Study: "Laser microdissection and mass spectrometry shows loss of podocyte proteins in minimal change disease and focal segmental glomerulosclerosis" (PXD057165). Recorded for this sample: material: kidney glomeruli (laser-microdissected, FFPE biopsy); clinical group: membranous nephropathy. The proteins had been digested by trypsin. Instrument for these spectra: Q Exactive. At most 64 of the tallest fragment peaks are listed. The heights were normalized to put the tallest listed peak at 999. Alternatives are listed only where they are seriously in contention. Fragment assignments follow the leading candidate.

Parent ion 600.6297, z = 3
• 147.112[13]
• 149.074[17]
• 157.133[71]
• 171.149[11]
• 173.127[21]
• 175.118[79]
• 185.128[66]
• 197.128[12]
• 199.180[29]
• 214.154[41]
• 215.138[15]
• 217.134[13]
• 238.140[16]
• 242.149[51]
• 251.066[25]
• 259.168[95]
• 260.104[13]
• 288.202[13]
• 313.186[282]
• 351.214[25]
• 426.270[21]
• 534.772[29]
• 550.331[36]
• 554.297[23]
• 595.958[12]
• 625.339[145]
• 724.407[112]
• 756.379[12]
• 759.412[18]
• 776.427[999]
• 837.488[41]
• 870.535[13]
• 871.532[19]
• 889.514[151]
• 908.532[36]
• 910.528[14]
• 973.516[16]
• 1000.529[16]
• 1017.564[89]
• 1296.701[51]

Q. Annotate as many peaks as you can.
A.
  625.339 y5+
  724.407 y6+
  175.118 y1+
  1296.701 y11+
  837.488 y7+
  908.532 y8+
  554.297 y4+
  260.104 b2+

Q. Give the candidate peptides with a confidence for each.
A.
1. MQDEPYQALVAELHR - very high, 99%